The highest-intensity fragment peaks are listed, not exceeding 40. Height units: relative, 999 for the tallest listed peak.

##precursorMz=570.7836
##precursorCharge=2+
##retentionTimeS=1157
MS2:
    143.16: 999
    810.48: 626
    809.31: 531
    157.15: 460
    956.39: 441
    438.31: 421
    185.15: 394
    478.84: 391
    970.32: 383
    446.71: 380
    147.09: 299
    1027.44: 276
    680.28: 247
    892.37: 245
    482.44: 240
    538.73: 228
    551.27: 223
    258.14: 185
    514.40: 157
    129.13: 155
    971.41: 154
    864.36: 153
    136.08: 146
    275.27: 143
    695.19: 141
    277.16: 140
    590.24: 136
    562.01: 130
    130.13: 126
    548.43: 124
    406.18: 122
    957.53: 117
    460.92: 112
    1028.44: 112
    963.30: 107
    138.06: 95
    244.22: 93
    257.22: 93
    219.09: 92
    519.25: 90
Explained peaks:
147.09,y1 +K
275.27,y2 +Q
438.31,y3 +Y
551.27,y4 +I
680.28,y5 +E
809.31,y6 +E
956.39,y7 +M[+15.9949]
478.84,y7^2
1027.44,y8 +A
514.40,y8^2
185.15,b2 +LA
590.24,b5 +M[+15.9949]EE
129.13,y1-H2O
257.22,y2-H2O
258.14,y2-NH3
157.15,a2
562.01,precursor-H2O^2
136.08,imm(Y)
957.53,y7+i
1028.44,y8+i
Interpretation: LAM[+15.9949]EEIYQK, confident
Modified residues: oxidation on M3 | Chemical formula: C50H81N11O17S | Error: -0.5 ppm | Intensity explained: 52% | Bonds covered: 8 of 8 | Protein match: Atlastin-2 (ATL2, Q8NHH9) | Protein's organism: Homo sapiens | Order not fixed by the main ion series: none

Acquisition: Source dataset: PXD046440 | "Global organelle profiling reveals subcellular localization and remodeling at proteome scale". Species listed for the study: Homo sapiens and Human coronavirus OC43. Digestion: trypsin. How were the spectra acquired? On Orbitrap Fusion Lumos, using HCD. Fragment m/z values are accurate only to about 0.5.